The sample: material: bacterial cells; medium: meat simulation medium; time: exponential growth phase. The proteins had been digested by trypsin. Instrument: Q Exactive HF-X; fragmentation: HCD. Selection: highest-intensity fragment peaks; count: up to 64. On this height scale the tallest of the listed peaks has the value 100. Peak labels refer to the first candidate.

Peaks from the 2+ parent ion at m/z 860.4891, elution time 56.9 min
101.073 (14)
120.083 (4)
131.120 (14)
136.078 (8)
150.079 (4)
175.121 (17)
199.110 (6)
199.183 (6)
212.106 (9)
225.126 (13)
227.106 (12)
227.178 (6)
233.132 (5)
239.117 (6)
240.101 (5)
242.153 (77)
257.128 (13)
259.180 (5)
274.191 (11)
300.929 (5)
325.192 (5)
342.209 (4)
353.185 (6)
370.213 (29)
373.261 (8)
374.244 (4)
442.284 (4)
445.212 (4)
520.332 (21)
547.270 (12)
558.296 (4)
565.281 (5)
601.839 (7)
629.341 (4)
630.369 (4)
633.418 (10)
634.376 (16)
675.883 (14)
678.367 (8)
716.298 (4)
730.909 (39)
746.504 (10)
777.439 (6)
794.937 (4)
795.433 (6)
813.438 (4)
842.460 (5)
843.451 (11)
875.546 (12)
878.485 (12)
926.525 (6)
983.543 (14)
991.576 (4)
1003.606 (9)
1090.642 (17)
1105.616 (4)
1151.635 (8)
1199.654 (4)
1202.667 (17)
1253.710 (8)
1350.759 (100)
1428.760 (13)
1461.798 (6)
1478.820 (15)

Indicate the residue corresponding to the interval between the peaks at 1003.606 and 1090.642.
The observed gap, 87.036, agrees with the residue mass of serine (S), 87.032.

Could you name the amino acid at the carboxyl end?
Residue: arginine (R).

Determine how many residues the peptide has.
14 residues long.

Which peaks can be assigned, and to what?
{"175.121": "y1 +R", "274.191": "y2 +V", "373.261": "y3 +V", "520.332": "y4 +F", "633.418": "y5 +I", "746.504": "y6 +L", "875.546": "y7 +E", "1003.606": "y8 +Q", "1090.642": "y9 +S", "1253.710": "y10 +Y", "1350.759": "y11 +P", "675.883": "y11++", "1478.820": "y12 +Q", "242.153": "b2 +IQ", "370.213": "b3 +Q", "1461.798": "y12-NH3", "730.909": "y12-H2O++", "794.937": "y13-H2O++", "795.433": "y13-NH3++", "225.126": "b2-NH3", "353.185": "b3-NH3", "1428.760": "b12-H2O", "199.183": "internal-LI-CO", "227.178": "internal-LI", "257.128": "internal-QQ", "101.073": "Q immonium", "120.083": "F immonium", "136.078": "Y immonium"}

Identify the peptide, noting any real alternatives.
* IQQPYSQELIFVVR (confidence 99%)

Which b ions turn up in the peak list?
b2 and b3.

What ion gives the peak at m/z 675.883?
That peak, m/z 675.883, is y11++: the last 11 residues (PYSQELIFVVR), charge 2+.

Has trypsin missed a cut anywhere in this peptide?
Zero.